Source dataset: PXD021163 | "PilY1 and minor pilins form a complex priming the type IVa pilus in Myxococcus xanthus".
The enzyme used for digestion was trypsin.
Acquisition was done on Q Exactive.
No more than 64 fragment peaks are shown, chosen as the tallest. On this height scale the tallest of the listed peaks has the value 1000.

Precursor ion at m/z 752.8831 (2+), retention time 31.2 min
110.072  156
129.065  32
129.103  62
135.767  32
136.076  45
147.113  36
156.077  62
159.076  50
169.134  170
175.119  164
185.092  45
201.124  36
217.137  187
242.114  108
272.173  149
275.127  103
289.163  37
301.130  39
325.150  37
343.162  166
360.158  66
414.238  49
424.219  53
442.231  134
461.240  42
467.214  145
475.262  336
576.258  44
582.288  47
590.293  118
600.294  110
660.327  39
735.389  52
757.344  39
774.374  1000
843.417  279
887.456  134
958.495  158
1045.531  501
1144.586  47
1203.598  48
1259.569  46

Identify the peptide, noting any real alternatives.
#1 TGTTVSAIPSDSVNR (0.99)

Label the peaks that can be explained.
175.119: y1 +R
289.163: y2 +N
475.262: y4 +SV
590.293: y5 +D
774.374: y7 +PS
887.456: y8 +I
958.495: y9 +A
1045.531: y10 +S
1144.586: y11 +V
159.076: b2 +TG
757.344: y7-NH3
242.114: b3-H2O
343.162: b4-H2O
442.231: b5-H2O
600.294: b7-H2O
185.092: internal PS
201.124: internal TV

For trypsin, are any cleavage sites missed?
Zero.